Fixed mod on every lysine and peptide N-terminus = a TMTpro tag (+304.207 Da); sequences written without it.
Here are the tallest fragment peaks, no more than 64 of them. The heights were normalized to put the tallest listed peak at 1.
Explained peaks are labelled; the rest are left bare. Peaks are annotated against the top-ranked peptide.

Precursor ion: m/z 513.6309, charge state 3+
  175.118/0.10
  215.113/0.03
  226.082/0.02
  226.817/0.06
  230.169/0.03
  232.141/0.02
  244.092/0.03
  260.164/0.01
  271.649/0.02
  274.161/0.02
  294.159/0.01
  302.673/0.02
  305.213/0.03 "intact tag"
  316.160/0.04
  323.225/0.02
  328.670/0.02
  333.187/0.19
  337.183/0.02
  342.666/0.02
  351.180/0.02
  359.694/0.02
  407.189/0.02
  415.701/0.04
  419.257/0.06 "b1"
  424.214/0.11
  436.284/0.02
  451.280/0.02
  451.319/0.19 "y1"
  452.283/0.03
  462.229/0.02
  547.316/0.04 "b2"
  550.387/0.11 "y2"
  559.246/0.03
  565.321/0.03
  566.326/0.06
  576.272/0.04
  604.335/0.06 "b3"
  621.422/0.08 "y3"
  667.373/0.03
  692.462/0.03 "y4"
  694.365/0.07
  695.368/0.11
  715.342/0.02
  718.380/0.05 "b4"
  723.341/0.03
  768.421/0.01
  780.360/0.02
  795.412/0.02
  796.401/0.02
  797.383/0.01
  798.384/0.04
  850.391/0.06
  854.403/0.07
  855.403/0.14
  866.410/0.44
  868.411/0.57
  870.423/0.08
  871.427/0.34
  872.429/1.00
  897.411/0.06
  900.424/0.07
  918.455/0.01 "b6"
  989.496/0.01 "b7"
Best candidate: NQGNEAAVK (0.90)
Modified residues: only the fixed ones
Formula: C53[13C]14H113N15[15N]4O21
Precursor mass error: -0.1 ppm
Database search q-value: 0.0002
Protein: tRNA 2-selenouridine synthase (selU, Q6MK43)
Protein positions: 58-66
Taxon: Bdellovibrio bacteriovorus

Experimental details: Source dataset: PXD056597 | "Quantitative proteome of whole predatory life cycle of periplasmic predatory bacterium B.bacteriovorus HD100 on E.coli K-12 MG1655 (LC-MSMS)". Organism(s): Bdellovibrio bacteriovorus HD100. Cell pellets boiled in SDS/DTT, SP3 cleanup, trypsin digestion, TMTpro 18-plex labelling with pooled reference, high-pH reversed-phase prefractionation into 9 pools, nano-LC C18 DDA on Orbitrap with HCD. The sample: strain: HD100 and K-12 MG1655; material: cell pellet; genotype: wild type; medium: Ca/HEPES buffer. The peptides come from proteins digested with trypsin. Acquisition was done on Orbitrap Fusion Lumos.